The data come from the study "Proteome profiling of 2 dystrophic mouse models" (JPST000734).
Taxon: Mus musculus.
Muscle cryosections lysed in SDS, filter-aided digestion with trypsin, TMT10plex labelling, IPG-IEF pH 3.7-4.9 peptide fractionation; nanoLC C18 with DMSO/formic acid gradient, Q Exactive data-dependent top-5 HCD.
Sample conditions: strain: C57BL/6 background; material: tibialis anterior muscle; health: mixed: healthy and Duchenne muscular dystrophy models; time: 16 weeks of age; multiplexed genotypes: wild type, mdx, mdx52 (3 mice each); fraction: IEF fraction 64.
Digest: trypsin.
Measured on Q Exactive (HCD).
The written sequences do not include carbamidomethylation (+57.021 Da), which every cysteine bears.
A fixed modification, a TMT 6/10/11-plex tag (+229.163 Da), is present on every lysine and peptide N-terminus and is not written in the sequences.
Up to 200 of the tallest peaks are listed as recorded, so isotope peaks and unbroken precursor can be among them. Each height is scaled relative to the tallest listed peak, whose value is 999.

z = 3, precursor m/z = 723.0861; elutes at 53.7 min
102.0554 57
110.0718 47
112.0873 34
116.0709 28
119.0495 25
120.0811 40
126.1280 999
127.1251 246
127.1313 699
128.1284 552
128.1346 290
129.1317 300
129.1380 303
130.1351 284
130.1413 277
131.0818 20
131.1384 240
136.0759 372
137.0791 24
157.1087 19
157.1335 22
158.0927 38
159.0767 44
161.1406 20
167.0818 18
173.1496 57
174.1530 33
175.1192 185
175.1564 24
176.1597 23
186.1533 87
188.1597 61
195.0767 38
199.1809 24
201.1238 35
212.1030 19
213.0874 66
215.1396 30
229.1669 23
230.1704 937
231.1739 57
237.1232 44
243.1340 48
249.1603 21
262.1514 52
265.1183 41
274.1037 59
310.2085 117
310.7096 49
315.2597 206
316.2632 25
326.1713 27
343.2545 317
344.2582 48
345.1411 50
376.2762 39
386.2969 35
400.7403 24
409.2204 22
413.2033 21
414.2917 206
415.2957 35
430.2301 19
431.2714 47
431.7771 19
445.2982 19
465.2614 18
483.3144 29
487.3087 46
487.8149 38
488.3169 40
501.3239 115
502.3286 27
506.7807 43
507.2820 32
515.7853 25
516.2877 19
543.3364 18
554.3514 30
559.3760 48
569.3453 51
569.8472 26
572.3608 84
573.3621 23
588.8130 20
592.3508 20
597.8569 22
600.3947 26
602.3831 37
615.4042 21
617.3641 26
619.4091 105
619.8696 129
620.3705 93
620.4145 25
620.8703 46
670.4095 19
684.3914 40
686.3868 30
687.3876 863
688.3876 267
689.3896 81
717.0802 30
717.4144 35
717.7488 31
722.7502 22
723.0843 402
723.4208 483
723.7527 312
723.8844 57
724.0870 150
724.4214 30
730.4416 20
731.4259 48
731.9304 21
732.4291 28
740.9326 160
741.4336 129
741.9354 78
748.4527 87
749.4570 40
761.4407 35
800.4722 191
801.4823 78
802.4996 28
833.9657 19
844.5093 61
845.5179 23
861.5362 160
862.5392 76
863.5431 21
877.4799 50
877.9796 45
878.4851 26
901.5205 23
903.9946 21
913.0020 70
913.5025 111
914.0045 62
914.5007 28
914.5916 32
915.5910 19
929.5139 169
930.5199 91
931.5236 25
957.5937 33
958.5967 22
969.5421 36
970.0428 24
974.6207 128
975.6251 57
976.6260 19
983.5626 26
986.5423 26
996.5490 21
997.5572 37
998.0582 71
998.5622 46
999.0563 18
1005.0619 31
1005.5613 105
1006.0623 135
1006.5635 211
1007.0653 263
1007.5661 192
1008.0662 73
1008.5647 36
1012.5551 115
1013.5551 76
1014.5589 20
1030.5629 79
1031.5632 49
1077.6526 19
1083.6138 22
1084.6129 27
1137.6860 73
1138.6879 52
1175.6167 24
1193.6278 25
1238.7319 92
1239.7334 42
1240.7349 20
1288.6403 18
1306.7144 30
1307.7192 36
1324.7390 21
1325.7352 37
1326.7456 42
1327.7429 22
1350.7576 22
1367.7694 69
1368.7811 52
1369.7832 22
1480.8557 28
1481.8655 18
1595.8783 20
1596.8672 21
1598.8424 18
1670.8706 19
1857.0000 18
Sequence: LASADIETYLLEKSR (confidence 99%)
Calculated mass: 2166.2302 Da
Bonds covered: 14 of 14
Order not fixed by the main ion series: none
Ions assigned: y1 +R (175.1192) | y2 +S (262.1514) | y3 +K (619.4091) | y3²⁺ (310.2085) | y4 +E (748.4527) | y5 +L (861.5362) | y5²⁺ (431.2714) | y6 +L (974.6207) | y7 +Y (1137.6860) | y7²⁺ (569.3453) | y8 +T (1238.7319) | y8²⁺ (619.8696) | y9 +E (1367.7694) | y9²⁺ (684.3914) | y10 +I (1480.8557) | y10²⁺ (740.9326) | y11 +D (1595.8783) | y12²⁺ +A (833.9657) | y13²⁺ +S (877.4799) | y14²⁺ +A (913.0020) | b1 +L (343.2545) | b2 +A (414.2917) | b3 +S (501.3239) | b4 +A (572.3608) | b5 +D (687.3876) | b6 +I (800.4722) | b7 +E (929.5139) | b8 +T (1030.5629) | b9 +Y (1193.6278) | b10 +L (1306.7144) | y1-H2O (157.1087) | y1-NH3 (158.0927) | y3-NH3 (602.3831) | y4-H2O (730.4416) | y4-NH3 (731.4259) | y5-NH3 (844.5093) | y6-NH3 (957.5937) | y9-NH3 (1350.7576) | y14-H2O²⁺ (903.9946) | b3-H2O (483.3144) | b4-H2O (554.3514) | b8-H2O (1012.5551) | b9-H2O (1175.6167) | a1 (315.2597) | a2 (386.2969) | a7 (901.5205) | precursor-H2O³⁺ (717.0802) | precursor³⁺ (723.0843) | int AS-CO (131.0818) | int AS (159.0767) | int IE-CO (215.1396) | int TY-CO (237.1232) | int IE (243.1340) | int TY (265.1183) | int SAD (274.1037) | int ASAD (345.1411) | int KS (445.2982) | int EK (487.3087) | int LEK (600.3947) | immonium E (102.0554) | immonium R-NH3 (112.0873) | immonium Y (136.0759) | intact tag (230.1704) | tag reporter (126.1280) | tag reporter (127.1251) | tag reporter (127.1313) | tag reporter (128.1284) | tag reporter (128.1346) | tag reporter (129.1317) | tag reporter (129.1380) | tag reporter (130.1351) | tag reporter (130.1413) | tag reporter (131.1384) | immonium Y+i (137.0791) | intact tag+i (231.1739) | y3²⁺+i (310.7096) | a1+i (316.2632) | b1+i (344.2582) | b2+i (415.2957) | y5²⁺+i (431.7771) | b3+i (502.3286) | y7²⁺+i (569.8472) | b4+i (573.3621) | y8²⁺+i (620.3705) | y3+i (620.4145) | y8²⁺+2i (620.8703) | b5+i (688.3876) | b5+2i (689.3896) | precursor-H2O³⁺+i (717.4144) | precursor-H2O³⁺+2i (717.7488) | precursor³⁺+i (723.4208) | precursor³⁺+2i (723.7527) | precursor³⁺+3i (724.0870) | y4-NH3+i (732.4291) | y10²⁺+i (741.4336) | y10²⁺+2i (741.9354) | y4+i (749.4570) | b6+i (801.4823) | y5-NH3+i (845.5179) | y5+i (862.5392) | y5+2i (863.5431) | y13²⁺+i (877.9796) | y13²⁺+2i (878.4851) | y14²⁺+i (913.5025) | y14²⁺+2i (914.0045) | y14²⁺+3i (914.5007) | b7+i (930.5199) | b7+2i (931.5236) | y6-NH3+i (958.5967) | y6+i (975.6251) | y6+2i (976.6260) | b8-H2O+i (1013.5551) | b8-H2O+2i (1014.5589) | b8+i (1031.5632) | y7+i (1138.6879) | y8+i (1239.7334) | y8+2i (1240.7349) | b10+i (1307.7192) | y9+i (1368.7811) | y9+2i (1369.7832) | y10+i (1481.8655)